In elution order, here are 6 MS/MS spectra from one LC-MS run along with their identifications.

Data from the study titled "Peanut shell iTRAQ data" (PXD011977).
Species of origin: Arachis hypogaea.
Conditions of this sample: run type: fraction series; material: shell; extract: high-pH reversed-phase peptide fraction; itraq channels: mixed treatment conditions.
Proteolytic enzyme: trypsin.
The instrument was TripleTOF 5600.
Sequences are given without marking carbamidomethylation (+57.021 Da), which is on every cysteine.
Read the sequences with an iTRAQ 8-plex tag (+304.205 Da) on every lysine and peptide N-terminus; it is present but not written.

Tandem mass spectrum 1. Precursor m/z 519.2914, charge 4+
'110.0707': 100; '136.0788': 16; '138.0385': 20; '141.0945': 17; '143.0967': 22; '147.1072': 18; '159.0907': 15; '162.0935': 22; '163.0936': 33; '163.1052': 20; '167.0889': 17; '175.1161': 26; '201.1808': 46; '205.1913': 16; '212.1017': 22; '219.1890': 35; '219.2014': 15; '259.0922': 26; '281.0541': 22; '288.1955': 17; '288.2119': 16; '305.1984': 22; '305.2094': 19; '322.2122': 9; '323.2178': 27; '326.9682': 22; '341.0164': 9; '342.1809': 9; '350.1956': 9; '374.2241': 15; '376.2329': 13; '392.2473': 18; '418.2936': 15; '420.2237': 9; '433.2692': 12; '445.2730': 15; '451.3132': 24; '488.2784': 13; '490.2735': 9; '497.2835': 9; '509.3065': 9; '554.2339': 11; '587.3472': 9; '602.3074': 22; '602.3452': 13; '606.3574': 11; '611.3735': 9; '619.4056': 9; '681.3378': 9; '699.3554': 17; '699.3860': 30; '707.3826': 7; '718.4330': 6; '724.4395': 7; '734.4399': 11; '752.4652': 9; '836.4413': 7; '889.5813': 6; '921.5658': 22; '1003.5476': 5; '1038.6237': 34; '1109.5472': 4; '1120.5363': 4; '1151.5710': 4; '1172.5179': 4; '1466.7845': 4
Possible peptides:
#1 SKVDLSHPNAELR: 99%
Modifications: only the fixed ones | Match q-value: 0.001 | Observed mass: 2073.136 Da
Fragment matches:
| m/z | ion |
|---|---|
| 110.0707 | immonium H |
| 1038.6237 | b4 |
| 699.3860 | y6 |
| 175.1161 | y1 |
| 602.3074 | y5 |
| 305.2094 | cleaved tag |
| 392.2473 | b1 |
| 288.1955 | y2 |
| 488.2784 | y4 |
| 350.1956 | y6^2 |
| 681.3378 | y6-H2O |
| 611.3735 | b6-NH3^2 |
| 836.4413 | y7 |
| 1151.5710 | y10 |

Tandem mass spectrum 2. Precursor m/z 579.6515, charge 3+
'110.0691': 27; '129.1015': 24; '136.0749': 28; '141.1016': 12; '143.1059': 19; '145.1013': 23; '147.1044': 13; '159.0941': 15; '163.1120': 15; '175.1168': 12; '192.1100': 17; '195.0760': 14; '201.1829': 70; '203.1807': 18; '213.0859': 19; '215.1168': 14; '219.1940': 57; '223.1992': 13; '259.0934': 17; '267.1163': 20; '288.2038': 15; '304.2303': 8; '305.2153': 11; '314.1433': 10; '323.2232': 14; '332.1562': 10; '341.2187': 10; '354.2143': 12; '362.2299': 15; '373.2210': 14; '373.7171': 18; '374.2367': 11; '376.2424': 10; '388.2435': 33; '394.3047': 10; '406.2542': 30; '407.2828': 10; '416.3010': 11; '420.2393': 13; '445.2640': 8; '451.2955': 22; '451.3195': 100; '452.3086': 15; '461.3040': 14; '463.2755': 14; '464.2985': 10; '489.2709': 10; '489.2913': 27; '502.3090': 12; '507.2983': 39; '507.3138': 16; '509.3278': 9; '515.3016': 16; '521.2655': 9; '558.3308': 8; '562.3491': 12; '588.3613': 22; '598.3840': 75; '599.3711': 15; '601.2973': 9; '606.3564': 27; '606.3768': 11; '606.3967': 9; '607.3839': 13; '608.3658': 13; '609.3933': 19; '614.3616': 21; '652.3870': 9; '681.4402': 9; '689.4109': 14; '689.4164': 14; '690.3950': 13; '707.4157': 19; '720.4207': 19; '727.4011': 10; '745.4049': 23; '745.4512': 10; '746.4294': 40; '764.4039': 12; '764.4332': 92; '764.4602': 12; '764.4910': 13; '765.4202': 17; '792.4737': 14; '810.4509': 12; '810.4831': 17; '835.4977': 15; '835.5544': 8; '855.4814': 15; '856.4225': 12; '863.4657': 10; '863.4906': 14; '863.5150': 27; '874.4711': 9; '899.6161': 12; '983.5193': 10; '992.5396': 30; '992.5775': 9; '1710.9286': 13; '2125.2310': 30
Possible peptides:
#1 TTVTGVEM[Oxidation]FK: 99%
Modifications: oxidation on M8 | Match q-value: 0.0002 | Observed mass: 1735.933 Da
Fragment matches:
| m/z | ion |
|---|---|
| 451.3195 | y1 |
| 764.4332 | b5 |
| 598.3840 | y2 |
| 746.4294 | b5-H2O |
| 992.5396 | b7 |
| 406.2542 | b1 |
| 489.2913 | b2-H2O |
| 863.5150 | b6 |
| 745.4049 | y3 |
| 588.3613 | b3-H2O |
| 707.4157 | b4 |
| 507.3138 | b2 |
| 689.4109 | b4-H2O |
| 373.2210 | y3^2 |
| 856.4225 | y4-H2O |
| 305.2153 | cleaved tag |
| 606.3768 | b3 |
| 341.2187 | y3-CH4SO^2 |
| 727.4011 | y3-H2O |
| 874.4711 | y4 |
| 558.3308 | p-CH4SO^3 |

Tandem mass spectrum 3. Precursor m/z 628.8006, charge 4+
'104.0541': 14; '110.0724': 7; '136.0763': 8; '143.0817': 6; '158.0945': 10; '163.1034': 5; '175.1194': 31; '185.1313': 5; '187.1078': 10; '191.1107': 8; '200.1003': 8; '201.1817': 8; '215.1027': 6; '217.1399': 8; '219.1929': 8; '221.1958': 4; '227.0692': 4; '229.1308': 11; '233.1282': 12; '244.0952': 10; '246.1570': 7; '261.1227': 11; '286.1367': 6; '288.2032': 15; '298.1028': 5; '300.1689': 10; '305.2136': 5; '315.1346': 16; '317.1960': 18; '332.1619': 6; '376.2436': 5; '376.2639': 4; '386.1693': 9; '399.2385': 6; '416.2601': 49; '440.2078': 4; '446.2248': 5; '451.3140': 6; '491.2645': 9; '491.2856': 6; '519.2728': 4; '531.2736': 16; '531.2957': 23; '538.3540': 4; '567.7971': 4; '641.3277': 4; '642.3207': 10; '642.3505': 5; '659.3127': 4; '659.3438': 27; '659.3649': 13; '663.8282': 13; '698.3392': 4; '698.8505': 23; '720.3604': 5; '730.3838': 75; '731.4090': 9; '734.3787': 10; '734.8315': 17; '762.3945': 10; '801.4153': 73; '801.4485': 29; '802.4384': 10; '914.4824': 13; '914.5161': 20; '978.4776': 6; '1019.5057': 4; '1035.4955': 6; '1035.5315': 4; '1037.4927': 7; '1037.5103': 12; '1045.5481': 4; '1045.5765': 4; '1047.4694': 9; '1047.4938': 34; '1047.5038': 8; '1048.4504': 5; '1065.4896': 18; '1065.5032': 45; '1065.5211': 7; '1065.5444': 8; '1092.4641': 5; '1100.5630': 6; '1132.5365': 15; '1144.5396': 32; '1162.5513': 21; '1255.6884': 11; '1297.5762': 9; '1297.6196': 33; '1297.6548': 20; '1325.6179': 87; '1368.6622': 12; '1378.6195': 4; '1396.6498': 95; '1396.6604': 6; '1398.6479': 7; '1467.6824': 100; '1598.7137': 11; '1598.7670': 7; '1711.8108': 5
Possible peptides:
#1 ADRDESSPYAAMLAAQDVAAR: 99%
Modifications: only the fixed ones | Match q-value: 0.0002 | Observed mass: 2511.173 Da
Fragment matches:
| m/z | ion |
|---|---|
| 1467.6824 | b11 |
| 1325.6179 | b9 |
| 730.3838 | y7 |
| 801.4153 | y8 |
| 416.2601 | y4 |
| 1065.5032 | b7 |
| 1297.6196 | a9 |
| 1144.5396 | b8-H2O |
| 175.1194 | y1 |
| 659.3438 | y6 |
| 698.8505 | b10^2 |
| 531.2957 | y5 |
| 1162.5513 | b8 |
| 914.5161 | y9 |
| 317.1960 | y3 |
| 315.1346 | internal-AQD |
| 104.0541 | immonium M |
| 1368.6622 | a10 |
| 233.1282 | internal-PY-CO |
| 1037.5103 | a7 |
| 261.1227 | internal-PY |
| 229.1308 | y2-NH3 |
| 158.0945 | y1-NH3 |
| 244.0952 | internal-QD |
| 300.1689 | y3-NH3 |
| 642.3207 | y6-NH3 |
| 762.3945 | b4 |
| 187.1078 | internal-DV-CO |
| 734.3787 | b11^2 |
| 386.1693 | internal-AAQD |
| 136.0763 | immonium Y |
| 1047.5038 | b7-H2O |
| 200.1003 | internal-AQ |
| 246.1570 | y2 |
| 1598.7670 | b12 |
| 491.2856 | b2 |
| 978.4776 | b6 |
| 143.0817 | internal-AA |
| 215.1027 | internal-DV |
| 399.2385 | y4-NH3 |
| 332.1619 | internal-PYA |
| 286.1367 | internal-DVA |
| 1396.6604 | b10 |
| 446.2248 | b5^2 |
| 1711.8108 | b13 |
| 185.1313 | internal-LA |
| 1048.4504 | b7-NH3 |
| 376.2436 | b1 |
| 305.2136 | cleaved tag |
| 1378.6195 | b10-H2O |
| 641.3277 | y6-H2O |
| 1045.5481 | y10 |

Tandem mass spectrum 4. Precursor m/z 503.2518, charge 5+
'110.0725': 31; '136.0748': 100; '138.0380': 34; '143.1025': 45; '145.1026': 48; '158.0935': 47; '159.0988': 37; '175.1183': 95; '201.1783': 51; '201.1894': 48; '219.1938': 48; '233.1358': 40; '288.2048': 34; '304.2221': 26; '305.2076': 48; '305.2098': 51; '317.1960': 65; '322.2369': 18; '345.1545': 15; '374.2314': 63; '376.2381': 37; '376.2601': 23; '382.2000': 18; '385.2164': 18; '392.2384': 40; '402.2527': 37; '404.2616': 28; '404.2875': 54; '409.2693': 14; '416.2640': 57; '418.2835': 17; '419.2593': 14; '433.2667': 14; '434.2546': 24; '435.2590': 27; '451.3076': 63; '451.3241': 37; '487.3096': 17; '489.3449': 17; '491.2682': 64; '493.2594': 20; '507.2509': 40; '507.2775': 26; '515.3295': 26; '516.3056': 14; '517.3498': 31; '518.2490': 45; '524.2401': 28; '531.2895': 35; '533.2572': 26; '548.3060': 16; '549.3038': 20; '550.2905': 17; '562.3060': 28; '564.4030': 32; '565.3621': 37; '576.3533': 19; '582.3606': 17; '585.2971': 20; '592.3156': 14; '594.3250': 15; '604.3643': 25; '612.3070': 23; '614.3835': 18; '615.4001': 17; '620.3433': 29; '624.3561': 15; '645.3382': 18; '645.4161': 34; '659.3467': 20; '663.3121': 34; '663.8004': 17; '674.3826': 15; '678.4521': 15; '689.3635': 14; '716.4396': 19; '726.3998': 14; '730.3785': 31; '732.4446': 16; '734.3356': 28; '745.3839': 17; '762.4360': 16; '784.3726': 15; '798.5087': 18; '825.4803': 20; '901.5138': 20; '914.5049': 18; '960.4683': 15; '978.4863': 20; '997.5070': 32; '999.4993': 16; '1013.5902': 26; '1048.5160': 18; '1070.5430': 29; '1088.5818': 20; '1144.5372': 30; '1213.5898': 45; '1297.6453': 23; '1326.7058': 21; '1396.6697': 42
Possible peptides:
#1 ADRDESSPYAAMLAAQDVAAR: 99%
Modifications: only the fixed ones | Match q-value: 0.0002 | Observed mass: 2511.223 Da
Fragment matches:
| m/z | ion |
|---|---|
| 136.0748 | immonium Y |
| 175.1183 | y1 |
| 317.1960 | y3 |
| 491.2682 | b2 |
| 416.2640 | y4 |
| 305.2098 | cleaved tag |
| 158.0935 | y1-NH3 |
| 1396.6697 | b10 |
| 159.0988 | y3^2 |
| 531.2895 | y5 |
| 663.3121 | b9^2 |
| 730.3785 | y7 |
| 1144.5372 | b8-H2O |
| 524.2401 | b7-H2O^2 |
| 734.3356 | b11^2 |
| 533.2572 | b7^2 |
| 376.2601 | b1 |
| 659.3467 | y6 |
| 978.4863 | b6 |
| 585.2971 | y12-H2O^2 |
| 914.5049 | y9 |
| 1048.5160 | b7-NH3 |
| 745.3839 | b4-NH3 |
| 550.2905 | y11-NH3^2 |
| 960.4683 | b6-H2O |
| 594.3250 | y12^2 |
| 784.3726 | y8-NH3 |

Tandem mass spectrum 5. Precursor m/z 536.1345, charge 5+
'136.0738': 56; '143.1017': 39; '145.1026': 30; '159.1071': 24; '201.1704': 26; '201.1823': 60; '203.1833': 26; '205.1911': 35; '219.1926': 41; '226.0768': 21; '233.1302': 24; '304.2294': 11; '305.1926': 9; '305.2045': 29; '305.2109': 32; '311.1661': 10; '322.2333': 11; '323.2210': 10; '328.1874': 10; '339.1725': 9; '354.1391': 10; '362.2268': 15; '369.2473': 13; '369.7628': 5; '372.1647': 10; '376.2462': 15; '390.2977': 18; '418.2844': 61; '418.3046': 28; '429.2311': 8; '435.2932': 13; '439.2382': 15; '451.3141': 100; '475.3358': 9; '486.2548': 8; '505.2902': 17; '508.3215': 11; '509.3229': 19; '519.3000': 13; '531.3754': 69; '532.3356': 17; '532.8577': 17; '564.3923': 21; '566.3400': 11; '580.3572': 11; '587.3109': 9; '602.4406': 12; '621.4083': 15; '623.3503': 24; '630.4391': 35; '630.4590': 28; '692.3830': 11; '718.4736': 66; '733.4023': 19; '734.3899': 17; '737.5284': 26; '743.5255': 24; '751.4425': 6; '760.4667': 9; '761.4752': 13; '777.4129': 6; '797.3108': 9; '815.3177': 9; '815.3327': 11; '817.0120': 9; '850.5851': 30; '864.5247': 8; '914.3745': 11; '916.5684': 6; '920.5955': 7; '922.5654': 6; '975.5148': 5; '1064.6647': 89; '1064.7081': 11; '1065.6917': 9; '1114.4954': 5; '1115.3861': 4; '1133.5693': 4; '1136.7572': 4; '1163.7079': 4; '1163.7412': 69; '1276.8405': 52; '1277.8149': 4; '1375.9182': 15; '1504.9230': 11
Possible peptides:
#1 KIVDVLVEQNIVPGIK: 99%
Modifications: only the fixed ones | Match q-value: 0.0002 | Observed mass: 2675.636 Da
Fragment matches:
| m/z | ion |
|---|---|
| 451.3141 | y1 |
| 1163.7412 | b5 |
| 718.4736 | y4 |
| 1276.8405 | b6 |
| 305.2109 | cleaved tag |
| 850.5851 | b2 |
| 737.5284 | b1 |
| 564.3923 | y2 |
| 532.8577 | b4^2 |
| 1375.9182 | b7 |
| 621.4083 | y3 |
| 369.2473 | b1^2 |
| 1504.9230 | b8 |
| 1064.7081 | b4 |
| 328.1874 | internal-IVD |
| 475.3358 | b3^2 |
| 817.0120 | b9^2 |
| 864.5247 | y13^2 |

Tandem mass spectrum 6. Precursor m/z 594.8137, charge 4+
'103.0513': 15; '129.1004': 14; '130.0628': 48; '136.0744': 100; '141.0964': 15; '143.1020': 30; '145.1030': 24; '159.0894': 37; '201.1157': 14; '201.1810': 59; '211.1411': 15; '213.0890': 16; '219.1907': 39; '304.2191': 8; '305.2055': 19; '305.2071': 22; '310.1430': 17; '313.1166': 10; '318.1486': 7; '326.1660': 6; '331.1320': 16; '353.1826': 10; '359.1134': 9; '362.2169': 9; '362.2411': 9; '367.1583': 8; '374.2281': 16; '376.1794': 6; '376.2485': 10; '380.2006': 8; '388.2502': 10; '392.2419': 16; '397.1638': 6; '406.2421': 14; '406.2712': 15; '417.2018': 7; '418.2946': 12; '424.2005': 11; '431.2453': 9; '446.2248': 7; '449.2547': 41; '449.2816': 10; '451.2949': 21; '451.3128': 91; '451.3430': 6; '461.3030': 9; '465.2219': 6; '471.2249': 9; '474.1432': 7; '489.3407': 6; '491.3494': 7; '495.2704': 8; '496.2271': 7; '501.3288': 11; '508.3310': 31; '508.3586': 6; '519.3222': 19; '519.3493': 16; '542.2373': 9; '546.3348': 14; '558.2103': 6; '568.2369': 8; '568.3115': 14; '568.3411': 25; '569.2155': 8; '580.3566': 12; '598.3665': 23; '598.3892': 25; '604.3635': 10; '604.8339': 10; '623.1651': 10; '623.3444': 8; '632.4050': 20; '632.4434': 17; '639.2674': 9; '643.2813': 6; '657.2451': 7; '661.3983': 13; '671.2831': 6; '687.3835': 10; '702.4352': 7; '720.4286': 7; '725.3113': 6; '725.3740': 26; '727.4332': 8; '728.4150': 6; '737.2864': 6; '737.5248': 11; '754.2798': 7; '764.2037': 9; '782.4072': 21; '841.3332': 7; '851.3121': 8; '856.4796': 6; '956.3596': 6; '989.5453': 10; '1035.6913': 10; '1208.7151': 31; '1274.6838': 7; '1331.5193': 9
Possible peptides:
#1 TIIWNGPMGVFEFEK: 99%
Modifications: only the fixed ones | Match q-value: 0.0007 | Observed mass: 2375.226 Da
Fragment matches:
| m/z | ion |
|---|---|
| 451.3128 | y1 |
| 159.0894 | immonium W |
| 632.4434 | b3 |
| 519.3493 | b2 |
| 406.2712 | b1 |
| 580.3566 | y2 |
| 501.3288 | b2-H2O |
| 989.5453 | b6 |
| 727.4332 | y3 |
| 491.3494 | a2 |
| 1274.6838 | b9 |
| 856.4796 | y4 |